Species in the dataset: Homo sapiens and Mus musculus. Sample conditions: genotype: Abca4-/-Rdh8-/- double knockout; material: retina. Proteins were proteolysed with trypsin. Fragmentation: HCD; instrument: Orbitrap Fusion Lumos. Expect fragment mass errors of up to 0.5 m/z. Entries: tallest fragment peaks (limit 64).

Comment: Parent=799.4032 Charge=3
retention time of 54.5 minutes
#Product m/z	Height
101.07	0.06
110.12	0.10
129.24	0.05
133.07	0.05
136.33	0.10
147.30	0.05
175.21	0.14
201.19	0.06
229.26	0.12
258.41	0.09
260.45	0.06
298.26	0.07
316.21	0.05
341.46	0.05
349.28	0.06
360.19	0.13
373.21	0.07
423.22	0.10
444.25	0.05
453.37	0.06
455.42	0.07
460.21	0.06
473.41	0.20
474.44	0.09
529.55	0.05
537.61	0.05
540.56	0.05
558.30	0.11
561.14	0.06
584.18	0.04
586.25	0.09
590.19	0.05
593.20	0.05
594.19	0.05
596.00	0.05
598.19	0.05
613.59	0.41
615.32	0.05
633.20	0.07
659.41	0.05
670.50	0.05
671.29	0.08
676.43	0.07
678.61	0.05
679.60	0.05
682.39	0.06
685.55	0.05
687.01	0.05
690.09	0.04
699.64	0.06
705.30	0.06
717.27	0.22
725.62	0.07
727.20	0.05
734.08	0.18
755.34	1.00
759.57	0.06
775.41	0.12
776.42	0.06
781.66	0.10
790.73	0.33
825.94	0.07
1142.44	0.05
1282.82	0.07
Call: LDEDLC(+57.02)AAPAN(+0.98)GGSVSRPPVTLR (probable)
Formula: C100H166N30O36S | Protein: Poly(rC)-binding protein 4 (Pcbp4, P57724) | Protein positions: 83-105 | Taxon: Mus musculus | Measured neutral mass: 2395.188 Da | Residues the ladder does not order: E3-D4, L5-A7, P9-N11, G12-S14, V15-R17, P18-L22
Ions assigned:
  175.21 y1
  201.19 a2
  229.26 b2
  473.41 b4
  558.30 a5
  586.25 b5 or b11(2+)
  613.59 y12(2+)
  682.39 y6
  687.01 b14(2+)
  755.34 y15(2+)
  781.66 y16-18(2+)
  790.73 y16(2+)
  1142.44 y22(2+)